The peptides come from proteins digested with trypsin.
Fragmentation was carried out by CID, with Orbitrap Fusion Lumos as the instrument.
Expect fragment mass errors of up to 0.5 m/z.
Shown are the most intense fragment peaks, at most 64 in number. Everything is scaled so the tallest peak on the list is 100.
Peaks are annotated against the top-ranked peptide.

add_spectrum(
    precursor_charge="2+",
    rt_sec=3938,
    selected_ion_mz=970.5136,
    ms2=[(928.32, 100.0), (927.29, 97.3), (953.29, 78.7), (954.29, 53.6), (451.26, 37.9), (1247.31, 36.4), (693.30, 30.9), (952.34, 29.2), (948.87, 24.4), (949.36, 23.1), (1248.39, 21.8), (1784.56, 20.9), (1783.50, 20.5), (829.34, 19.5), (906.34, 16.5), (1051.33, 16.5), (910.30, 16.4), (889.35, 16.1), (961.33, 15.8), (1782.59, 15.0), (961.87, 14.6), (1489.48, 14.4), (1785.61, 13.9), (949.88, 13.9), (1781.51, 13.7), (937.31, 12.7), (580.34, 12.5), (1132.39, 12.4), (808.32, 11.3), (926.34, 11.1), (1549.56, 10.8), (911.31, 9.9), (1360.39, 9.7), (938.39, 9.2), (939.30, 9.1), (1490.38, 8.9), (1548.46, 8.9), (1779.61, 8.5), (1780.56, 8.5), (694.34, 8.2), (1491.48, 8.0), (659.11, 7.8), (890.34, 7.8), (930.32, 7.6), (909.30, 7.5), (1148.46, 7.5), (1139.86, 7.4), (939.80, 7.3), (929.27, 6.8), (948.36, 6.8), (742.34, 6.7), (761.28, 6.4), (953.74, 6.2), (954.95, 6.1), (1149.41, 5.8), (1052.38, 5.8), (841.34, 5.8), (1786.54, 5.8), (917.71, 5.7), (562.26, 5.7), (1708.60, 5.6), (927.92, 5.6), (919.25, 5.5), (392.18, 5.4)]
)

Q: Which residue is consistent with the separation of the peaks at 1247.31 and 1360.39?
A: Observed difference: 113.08. Matching residue: leucine or isoleucine (L/I). Residue mass: 113.08.

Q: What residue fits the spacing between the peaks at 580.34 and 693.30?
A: Delta = 112.96; match: leucine or isoleucine (L/I) (residue mass 113.08).

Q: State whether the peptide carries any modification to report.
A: Yes. Reportable: a TMTpro tag on the N-terminus and a TMTpro tag on K12.

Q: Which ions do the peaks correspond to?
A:
m/z 451.26: y(1) +K[TMTpro]
m/z 580.34: y(2) +E
m/z 693.30: y(3) +I
m/z 808.32: y(4) +D
m/z 937.31: y(5) +E
m/z 1051.33: y(6) +N
m/z 1548.46: y(11)
m/z 392.18: b(1) +[TMTpro]-S
m/z 761.28: b(5)
m/z 889.35: b(6) +Q
m/z 1132.39: b(8) +NE
m/z 1247.31: b(9) +D
m/z 1360.39: b(10) +I
m/z 1489.48: b(11) +E
m/z 562.26: y(2)-H2O
m/z 919.25: y(5)-H2O
m/z 961.33: precursor-H2O++
m/z 694.34: y(3) isotope
m/z 890.34: b(6) isotope
m/z 938.39: y(5) isotope
m/z 1052.38: y(6) isotope
m/z 1248.39: b(9) isotope
m/z 1490.38: b(11) isotope

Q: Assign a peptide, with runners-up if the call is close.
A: [TMTpro]-SGPNTQNEDIEK[TMTpro] - very high, 99%

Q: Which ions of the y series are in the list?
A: y1, y2, y3, y4, y5, y6 and y11.